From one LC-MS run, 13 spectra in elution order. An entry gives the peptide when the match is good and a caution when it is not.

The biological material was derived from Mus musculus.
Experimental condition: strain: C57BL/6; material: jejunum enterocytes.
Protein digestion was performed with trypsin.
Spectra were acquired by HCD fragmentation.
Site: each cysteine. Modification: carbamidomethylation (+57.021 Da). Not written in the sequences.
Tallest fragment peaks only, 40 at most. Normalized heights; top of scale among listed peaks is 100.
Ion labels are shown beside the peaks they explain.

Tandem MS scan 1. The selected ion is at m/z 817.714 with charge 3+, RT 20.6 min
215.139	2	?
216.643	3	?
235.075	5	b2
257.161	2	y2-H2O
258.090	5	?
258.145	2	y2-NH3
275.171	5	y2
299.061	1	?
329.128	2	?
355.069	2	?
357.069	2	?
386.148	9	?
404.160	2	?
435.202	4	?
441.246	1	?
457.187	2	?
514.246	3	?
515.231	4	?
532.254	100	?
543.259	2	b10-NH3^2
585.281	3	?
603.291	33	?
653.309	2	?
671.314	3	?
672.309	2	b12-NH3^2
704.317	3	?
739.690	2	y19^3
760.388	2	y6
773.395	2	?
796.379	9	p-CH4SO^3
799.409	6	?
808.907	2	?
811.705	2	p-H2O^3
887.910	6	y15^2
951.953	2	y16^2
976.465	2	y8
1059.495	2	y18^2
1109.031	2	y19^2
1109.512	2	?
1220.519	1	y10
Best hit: SM[+15.9949]VNTKPEKAEEDSEEAREQK 0.90
Modified residues: oxidation on M2
Calculated mass: 2450.1231 Da
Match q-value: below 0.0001

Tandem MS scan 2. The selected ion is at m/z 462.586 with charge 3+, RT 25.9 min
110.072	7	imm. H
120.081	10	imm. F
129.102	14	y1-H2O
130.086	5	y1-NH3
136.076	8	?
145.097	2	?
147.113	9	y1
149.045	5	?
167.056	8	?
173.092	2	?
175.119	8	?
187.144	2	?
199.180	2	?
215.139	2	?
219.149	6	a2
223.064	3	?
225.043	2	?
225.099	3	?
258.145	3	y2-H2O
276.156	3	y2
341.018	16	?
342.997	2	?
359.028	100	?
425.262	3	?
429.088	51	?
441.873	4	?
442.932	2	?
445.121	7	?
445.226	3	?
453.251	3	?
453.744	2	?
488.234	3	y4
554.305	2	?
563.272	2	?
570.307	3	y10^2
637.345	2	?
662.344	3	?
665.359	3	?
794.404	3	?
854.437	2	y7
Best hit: VFTAITKHPDEK 0.90
Modified residues: none
Calculated mass: 1384.7351 Da
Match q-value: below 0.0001

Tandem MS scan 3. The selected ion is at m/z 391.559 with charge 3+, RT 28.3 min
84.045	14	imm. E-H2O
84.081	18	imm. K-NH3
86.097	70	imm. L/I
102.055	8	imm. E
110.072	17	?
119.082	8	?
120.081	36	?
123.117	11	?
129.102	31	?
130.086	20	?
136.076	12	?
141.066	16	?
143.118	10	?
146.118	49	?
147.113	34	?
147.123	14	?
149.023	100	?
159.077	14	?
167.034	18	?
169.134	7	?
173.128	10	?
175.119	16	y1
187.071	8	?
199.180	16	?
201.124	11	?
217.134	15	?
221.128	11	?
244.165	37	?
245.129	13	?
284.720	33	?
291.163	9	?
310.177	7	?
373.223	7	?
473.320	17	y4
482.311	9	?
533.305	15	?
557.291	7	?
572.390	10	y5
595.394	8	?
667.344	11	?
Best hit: TQEEIVAKVR 0.90
Modified residues: none
Calculated mass: 1171.6561 Da
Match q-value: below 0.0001

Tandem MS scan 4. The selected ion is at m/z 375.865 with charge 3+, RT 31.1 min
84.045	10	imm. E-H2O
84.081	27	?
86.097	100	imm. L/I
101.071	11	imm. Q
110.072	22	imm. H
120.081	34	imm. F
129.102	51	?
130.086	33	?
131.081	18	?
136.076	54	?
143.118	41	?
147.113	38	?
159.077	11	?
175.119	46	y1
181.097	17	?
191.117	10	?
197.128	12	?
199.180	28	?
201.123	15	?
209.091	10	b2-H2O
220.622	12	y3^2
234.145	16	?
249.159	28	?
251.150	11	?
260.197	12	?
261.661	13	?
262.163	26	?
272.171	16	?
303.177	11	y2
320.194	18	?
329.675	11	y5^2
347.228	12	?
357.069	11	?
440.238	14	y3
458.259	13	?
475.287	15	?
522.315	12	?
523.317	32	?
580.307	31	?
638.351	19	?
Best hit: EPQLAFHQR 0.98
Modified residues: none
Calculated mass: 1124.5727 Da
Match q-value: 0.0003

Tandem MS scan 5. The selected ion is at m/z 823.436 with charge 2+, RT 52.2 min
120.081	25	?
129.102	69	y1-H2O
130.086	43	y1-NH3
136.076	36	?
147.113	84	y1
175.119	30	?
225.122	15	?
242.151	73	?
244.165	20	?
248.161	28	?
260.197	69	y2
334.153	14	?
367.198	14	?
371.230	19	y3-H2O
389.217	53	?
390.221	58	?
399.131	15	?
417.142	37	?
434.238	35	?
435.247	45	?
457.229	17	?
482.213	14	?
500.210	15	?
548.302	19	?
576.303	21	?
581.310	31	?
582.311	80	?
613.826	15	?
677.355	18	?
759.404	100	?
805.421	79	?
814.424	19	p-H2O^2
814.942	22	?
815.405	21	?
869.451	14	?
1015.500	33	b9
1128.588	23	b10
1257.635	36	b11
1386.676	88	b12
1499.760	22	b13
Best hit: ASTLLRDEELEEIK 0.90
Modified residues: none
Calculated mass: 1644.8570 Da
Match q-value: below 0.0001

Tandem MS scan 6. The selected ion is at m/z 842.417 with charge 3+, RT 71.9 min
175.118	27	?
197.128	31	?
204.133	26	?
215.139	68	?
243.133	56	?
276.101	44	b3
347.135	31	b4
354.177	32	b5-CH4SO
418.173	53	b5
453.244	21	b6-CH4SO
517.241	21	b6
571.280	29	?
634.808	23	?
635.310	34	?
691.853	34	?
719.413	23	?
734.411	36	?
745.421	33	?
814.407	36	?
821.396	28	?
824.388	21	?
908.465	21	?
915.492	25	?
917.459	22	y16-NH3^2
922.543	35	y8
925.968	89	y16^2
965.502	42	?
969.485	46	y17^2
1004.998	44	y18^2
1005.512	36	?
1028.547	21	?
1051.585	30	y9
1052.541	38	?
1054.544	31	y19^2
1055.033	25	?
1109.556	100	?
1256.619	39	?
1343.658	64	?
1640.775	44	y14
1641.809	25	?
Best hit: AGM[+15.9949]AAVASPISNCDLESFAQTLKK 0.90
Modified residues: oxidation on M3
Calculated mass: 2524.2302 Da
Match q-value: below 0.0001

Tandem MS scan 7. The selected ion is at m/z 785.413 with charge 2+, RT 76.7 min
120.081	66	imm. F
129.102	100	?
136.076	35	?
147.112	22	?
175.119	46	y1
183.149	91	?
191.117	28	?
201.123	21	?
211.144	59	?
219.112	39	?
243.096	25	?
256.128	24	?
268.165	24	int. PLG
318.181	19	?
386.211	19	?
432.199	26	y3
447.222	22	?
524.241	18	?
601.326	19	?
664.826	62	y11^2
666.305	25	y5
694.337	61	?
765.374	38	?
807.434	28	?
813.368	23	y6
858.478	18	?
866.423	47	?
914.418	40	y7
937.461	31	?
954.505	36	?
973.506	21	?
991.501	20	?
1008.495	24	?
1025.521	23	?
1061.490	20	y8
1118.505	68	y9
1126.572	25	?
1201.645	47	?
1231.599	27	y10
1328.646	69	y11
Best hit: KLPLGFTFSFPCR 0.99
Modified residues: only the fixed ones
Calculated mass: 1568.8174 Da
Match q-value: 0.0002
Apparently also in the isolation window: AFVEVNEEGTEAAAATAGMMTVR/3 at m/z 785.70, with 219.112 is b2; 318.181 is b3; 447.222 is b4; 694.337 is y6; 765.374 is y7; 866.423 is y8; 937.461 is y9; 1008.495 is y10

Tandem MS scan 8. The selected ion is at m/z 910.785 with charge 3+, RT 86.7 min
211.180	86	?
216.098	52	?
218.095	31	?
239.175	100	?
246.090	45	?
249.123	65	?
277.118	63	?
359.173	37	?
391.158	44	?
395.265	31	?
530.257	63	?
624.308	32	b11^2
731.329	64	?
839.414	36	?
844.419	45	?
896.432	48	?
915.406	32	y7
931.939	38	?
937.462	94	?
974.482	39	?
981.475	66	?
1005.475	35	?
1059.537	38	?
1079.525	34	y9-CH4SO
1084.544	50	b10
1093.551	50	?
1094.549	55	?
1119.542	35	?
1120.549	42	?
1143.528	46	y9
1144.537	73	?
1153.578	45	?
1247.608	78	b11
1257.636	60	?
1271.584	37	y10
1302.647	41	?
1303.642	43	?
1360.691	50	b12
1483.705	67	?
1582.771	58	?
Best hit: APTLEAMRDVYIVQDLM[+15.9949]ETDLYK 0.90
Modified residues: oxidation on M17
Calculated mass: 2729.3292 Da
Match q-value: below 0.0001

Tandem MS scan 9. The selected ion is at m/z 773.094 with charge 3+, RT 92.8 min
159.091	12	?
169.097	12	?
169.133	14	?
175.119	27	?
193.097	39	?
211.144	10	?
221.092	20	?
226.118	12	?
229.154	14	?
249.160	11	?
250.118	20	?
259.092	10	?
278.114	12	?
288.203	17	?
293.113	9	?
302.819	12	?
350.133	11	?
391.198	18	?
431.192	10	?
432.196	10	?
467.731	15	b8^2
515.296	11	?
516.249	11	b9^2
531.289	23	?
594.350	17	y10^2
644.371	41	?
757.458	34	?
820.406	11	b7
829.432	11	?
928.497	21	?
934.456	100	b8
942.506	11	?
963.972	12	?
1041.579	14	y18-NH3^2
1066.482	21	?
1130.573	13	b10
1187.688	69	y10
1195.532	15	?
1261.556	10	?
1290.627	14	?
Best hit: FAGLHFFNPVPMMKLVEVIK 0.60

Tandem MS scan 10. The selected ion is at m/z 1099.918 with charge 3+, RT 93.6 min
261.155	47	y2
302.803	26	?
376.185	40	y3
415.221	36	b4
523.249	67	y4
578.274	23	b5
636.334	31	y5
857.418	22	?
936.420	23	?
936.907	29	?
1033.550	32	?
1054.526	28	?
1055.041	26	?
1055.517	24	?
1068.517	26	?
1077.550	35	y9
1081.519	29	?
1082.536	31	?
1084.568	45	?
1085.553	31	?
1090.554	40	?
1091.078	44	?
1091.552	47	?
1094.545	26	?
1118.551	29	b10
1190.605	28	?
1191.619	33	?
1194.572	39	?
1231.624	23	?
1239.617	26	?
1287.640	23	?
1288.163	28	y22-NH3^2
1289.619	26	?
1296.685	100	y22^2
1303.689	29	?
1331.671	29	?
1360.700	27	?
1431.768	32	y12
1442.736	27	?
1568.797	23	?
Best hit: SIVDYKPSLDLLEQQHQLIQEALIFDNK 0.90
Modified residues: none
Calculated mass: 3296.7293 Da
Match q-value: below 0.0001

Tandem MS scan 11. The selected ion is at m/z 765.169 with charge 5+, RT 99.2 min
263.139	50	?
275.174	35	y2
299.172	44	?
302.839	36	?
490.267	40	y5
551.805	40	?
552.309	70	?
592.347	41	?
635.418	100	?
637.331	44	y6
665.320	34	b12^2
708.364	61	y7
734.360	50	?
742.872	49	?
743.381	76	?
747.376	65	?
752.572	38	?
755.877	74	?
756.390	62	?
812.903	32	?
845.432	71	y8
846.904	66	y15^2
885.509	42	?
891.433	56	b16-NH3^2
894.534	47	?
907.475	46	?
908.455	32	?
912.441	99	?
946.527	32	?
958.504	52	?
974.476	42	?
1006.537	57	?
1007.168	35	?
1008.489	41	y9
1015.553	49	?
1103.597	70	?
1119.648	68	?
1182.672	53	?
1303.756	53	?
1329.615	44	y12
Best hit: MLDAEDIVNTARPDEKAIM[+15.9949]TYVSSFYHAFSGAQK 0.60; alternatively M[+15.9949]LDAEDIVNTARPDEKAIMTYVSSFYHAFSGAQK 0.30

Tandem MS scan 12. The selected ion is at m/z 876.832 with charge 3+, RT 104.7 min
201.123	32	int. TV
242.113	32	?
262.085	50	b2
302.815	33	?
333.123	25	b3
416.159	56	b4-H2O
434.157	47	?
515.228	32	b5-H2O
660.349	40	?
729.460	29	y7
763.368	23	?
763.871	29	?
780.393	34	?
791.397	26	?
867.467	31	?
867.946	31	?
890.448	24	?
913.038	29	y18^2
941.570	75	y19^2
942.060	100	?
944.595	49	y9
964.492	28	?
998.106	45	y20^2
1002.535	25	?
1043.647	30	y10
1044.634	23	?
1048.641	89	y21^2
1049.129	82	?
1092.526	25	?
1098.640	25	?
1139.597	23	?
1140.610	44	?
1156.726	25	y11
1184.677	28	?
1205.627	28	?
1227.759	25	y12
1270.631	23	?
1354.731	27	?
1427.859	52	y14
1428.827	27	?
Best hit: TCATVTIGGINIAEALVSKGLATVIR 0.90
Modified residues: only the fixed ones
Calculated mass: 2627.4680 Da
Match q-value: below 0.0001

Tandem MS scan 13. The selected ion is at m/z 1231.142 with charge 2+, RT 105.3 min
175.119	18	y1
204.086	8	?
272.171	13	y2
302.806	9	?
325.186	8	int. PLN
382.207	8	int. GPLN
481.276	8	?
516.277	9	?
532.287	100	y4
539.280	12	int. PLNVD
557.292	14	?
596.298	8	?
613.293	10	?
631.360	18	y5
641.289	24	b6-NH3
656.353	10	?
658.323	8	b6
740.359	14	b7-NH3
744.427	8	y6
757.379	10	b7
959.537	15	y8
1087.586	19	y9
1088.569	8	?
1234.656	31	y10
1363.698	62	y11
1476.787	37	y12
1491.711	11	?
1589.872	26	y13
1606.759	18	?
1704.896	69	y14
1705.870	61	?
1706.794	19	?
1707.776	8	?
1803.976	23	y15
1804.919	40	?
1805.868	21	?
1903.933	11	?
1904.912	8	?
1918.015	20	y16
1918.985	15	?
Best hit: FEGPLNVDLIEFQTNLVPYPR 0.99
Modified residues: none
Calculated mass: 2460.2689 Da
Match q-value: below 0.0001